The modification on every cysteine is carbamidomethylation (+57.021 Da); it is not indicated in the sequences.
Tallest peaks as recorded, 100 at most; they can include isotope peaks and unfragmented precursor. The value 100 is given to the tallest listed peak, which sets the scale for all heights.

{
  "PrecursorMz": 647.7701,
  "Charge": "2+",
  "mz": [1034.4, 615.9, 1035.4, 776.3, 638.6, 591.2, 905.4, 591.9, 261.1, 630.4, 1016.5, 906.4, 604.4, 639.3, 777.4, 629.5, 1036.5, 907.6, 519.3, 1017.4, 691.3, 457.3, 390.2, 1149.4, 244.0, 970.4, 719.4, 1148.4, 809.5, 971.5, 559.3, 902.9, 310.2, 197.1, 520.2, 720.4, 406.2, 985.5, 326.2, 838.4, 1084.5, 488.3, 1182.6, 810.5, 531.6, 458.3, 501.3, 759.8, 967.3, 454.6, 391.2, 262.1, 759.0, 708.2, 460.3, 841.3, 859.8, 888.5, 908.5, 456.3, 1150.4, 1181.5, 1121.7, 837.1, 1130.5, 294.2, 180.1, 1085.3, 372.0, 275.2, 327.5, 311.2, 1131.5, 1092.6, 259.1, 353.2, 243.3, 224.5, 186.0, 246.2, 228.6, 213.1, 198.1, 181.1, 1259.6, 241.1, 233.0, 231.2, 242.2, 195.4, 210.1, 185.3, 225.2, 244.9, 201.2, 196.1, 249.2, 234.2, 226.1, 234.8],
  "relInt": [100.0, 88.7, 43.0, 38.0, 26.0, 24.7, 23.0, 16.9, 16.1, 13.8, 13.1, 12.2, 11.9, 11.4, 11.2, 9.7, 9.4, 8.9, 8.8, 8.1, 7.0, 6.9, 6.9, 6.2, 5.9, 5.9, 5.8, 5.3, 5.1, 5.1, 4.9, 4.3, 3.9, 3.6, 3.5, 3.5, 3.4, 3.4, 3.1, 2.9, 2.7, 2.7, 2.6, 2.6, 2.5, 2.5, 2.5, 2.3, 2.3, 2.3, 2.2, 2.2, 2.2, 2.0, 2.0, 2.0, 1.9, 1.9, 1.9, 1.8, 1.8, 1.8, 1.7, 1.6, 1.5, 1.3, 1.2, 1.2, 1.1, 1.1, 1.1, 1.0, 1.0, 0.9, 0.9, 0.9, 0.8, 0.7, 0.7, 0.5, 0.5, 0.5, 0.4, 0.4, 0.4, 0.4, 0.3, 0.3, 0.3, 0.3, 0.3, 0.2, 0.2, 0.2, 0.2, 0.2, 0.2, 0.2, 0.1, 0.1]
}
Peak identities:
- 310.2: y(2)
- 457.3: y(3)
- 604.4: y(4)
- 719.4: y(5)
- 776.3: y(6)
- 905.4: y(7)
- 1034.4: y(8)
- 591.2: y(9)++
- 261.1: b(2)
- 390.2: b(3)
- 519.3: b(4)
- 691.3: b(6)
- 838.4: b(7)
- 985.5: b(8)
- 1148.4: b(9)
- 1016.5: y(8)-H2O
- 501.3: b(4)-H2O
- 967.3: b(8)-H2O
- 638.6: precursor-H2O++
- 391.2: b(3) 13C
- 458.3: y(3) 13C
- 520.2: b(4) 13C
- 720.4: y(5) 13C
- 777.4: y(6) 13C
- 906.4: y(7) 13C
- 1035.4: y(8) 13C
Interpretation: LM(+15.99)EEGDM(+15.99)FYK (99%)
Modified residues: oxidation on M2 and oxidation on M7
Chemical formula: C56H83N11O20S2
Calculated monoisotopic mass: 1293.5257 Da
Error: -0.1 ppm
Matched intensity: 58%
Bonds covered: 9 of 9
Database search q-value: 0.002
Protein: Protein TANC2 (TANC2, Q9HCD6)
Precursor neutral mass: 1293.526 Da
Order taken from the database: none

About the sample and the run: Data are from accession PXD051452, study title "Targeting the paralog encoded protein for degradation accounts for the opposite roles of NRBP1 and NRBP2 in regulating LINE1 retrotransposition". The sample was prepared from Homo sapiens. Sample conditions: strain: MCF-7; material: cells; extract: immunoprecipitate, in-gel trypsin digest. The digesting enzyme was trypsin. Fragment m/z values are accurate only to about 0.5.